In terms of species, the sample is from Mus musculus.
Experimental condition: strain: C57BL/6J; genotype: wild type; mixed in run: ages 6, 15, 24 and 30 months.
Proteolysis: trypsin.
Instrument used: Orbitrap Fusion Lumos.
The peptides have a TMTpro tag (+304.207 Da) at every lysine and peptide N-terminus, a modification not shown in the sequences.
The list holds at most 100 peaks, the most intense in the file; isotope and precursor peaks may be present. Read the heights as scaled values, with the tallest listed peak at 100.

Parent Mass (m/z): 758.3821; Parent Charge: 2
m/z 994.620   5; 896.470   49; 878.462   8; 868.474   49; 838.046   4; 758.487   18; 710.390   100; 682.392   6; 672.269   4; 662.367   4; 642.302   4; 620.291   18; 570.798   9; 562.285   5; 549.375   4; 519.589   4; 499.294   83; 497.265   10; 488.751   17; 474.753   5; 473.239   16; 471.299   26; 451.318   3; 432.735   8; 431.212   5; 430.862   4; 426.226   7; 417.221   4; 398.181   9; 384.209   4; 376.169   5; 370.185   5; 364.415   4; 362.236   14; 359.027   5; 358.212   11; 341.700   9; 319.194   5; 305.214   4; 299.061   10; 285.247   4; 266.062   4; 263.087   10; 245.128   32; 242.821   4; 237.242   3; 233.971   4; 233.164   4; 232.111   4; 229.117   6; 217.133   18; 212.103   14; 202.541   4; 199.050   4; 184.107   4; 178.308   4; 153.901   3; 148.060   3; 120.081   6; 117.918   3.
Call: GHPNWPFLDE
Conf.: 99%
Also possible: n/a
Modified residues: only the fixed ones
Theoretical neutral mass: 1514.7479 Da
Error: +1.2 ppm
Matched intensity: 76%
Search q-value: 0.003
Source protein: Aldo-keto reductase family 1 member C21 (Akr1c21, Q91WR5)
Residues: 313-322
Taxon: Mus musculus
Order not fixed by the main ion series: P3-N4
Marked peaks:
ion	m/z
F immonium	120.08
y1	148.06
int. PN-CO	184.11
int. PN	212.10
int. PF-CO	217.13
int. LD	229.12
int. PF	245.13
y2	263.09
tag ion	305.21
int. PFL	358.21
b1	362.24
y3	376.17
int. PNW	398.18
a2	471.30
int. PFLD	473.24
b6-NH3^2	488.75
b6^2	497.27
b2	499.29
b7-NH3^2	562.29
b7^2	570.80
y5	620.29
int. PNWPF	642.30
a4	682.39
b4	710.39
a5	868.47
b5-H2O	878.46
b5	896.47